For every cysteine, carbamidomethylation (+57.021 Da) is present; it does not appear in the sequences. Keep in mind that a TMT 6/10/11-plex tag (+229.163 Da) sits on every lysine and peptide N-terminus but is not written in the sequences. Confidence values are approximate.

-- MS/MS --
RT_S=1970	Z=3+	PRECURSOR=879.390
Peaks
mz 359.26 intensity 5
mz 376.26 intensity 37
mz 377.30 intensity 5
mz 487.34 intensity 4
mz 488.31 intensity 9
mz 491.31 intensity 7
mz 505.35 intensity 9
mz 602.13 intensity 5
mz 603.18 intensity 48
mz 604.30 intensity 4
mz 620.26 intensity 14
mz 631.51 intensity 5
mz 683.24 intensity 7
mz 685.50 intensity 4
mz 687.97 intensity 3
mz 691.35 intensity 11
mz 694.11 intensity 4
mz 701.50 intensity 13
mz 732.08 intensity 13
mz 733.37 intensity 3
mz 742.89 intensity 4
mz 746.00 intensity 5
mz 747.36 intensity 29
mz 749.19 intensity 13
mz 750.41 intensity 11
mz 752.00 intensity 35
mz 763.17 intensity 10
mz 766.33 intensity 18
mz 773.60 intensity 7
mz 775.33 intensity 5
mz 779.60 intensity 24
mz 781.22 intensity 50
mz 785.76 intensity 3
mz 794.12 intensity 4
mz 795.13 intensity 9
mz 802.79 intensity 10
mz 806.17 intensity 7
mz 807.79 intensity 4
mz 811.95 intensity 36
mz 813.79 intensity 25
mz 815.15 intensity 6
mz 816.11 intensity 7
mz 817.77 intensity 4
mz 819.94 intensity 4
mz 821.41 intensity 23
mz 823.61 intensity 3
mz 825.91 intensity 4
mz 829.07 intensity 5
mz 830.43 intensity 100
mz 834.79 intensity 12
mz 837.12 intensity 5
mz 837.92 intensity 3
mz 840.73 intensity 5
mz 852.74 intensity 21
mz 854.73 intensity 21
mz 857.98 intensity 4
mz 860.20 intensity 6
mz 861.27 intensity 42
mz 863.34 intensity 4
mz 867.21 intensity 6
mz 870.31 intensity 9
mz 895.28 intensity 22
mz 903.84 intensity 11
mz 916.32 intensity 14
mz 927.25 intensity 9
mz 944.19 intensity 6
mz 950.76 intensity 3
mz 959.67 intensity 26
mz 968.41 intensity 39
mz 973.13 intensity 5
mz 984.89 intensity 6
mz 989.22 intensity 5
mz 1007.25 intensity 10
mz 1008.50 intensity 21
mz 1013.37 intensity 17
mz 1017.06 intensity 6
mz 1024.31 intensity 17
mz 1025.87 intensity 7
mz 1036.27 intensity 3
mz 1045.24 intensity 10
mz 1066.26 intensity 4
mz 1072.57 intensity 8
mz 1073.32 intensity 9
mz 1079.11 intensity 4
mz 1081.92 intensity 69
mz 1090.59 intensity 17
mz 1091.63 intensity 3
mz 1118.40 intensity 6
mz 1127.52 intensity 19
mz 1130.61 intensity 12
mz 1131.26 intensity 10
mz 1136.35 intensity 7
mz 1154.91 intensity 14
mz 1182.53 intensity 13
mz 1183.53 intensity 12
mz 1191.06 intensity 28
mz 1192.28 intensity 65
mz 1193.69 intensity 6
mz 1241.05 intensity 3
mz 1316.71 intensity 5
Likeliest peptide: EEDEDS(+79.97)EKEEEEEDK
Assignment confidence: secure
Modifications: phosphorylation on S6 | Calculated monoisotopic mass: 2635.1518 Da | Matched intensity: 30% | Measured neutral mass: 2635.148 Da | Residues the ladder does not order: E1-E2, E4-S6, K8-E9
Annotated peaks: y1 (376.26) | y1 M+1 (377.30) | b2 (488.31) | y2 (491.31) | b3 (603.18) | b3 M+1 (604.30) | y3 (620.26) | y8 2+ (747.36) | y4 (749.19) | b9-H3PO4 2+ (766.33) | y9 2+ (811.95) | y10 2+ or b11-H3PO4 2+ (895.28) | b6-H3PO4 (916.32) | y12-H3PO4 2+ (968.41) | y6 (1007.25) | b13 2+ (1073.32) | b14-H3PO4 2+ (1081.92) | y14-H3PO4 2+ (1090.59) | b14 2+ or y14-NH3 2+ (1131.26)

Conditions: The biological material was derived from Homo sapiens. Recorded for this sample: strain: HEK293T; material: cells; extract: phosphopeptide enrichment (Fe-NTA); fraction: 1. The protease here was trypsin. Instrument used: Orbitrap Fusion Lumos. Fragmentation used: CID. Fragment tolerance: 0.5 m/z.